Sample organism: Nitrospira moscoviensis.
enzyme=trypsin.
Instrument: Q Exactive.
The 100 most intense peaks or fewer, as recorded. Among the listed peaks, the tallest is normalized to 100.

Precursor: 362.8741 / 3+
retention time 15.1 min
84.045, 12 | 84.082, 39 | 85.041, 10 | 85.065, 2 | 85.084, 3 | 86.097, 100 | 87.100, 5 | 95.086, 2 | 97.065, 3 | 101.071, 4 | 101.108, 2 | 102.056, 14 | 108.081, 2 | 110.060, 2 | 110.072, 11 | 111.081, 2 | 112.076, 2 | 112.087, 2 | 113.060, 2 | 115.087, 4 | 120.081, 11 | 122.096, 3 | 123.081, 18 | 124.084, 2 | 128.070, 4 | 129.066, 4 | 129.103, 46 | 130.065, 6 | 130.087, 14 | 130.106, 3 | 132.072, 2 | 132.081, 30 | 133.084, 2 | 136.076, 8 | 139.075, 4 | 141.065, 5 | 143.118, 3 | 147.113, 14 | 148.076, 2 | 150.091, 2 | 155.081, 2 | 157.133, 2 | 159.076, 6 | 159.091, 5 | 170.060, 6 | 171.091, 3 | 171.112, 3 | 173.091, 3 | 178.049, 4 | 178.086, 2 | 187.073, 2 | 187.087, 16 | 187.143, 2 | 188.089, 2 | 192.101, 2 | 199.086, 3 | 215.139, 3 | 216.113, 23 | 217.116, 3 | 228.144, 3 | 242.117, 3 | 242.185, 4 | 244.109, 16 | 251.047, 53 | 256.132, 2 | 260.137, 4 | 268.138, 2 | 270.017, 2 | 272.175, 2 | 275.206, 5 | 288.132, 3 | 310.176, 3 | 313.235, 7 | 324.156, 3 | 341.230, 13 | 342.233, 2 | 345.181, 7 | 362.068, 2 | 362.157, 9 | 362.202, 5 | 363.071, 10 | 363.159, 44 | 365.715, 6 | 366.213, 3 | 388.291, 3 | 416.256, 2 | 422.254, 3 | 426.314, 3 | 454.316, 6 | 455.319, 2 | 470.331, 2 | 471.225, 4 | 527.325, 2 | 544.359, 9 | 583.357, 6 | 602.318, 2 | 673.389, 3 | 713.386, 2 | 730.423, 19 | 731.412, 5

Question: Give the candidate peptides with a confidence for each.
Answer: GWIGEQRLK
Estimated confidence: confident

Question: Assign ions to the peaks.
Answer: 84.045 (Imm-E-H2O), 84.082 (Imm-K-NH3), 85.084 (Imm-K-NH3 iso1), 86.097 (Imm-L/I), 87.100 (Imm-L/I iso1), 101.071 (Imm-Q), 101.108 (Imm-K), 102.056 (Imm-E), 112.087 (Imm-R-NH3), 129.103 (y1-H2O), 130.087 (y1-NH3), 130.106 (y1-H2O iso1), 147.113 (y1), 159.091 (Imm-W), 216.113 (a2), 217.116 (a2 iso1), 242.185 (y2-H2O), 244.109 (b2), 365.715 (y6++), 366.213 (y6++ iso1), 422.254 (y7++), 527.325 (y4-NH3), 544.359 (y4), 673.389 (y5), 713.386 (y6-NH3), 730.423 (y6)

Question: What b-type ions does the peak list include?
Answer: b2.

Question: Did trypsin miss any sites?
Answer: After R7; 1 in total.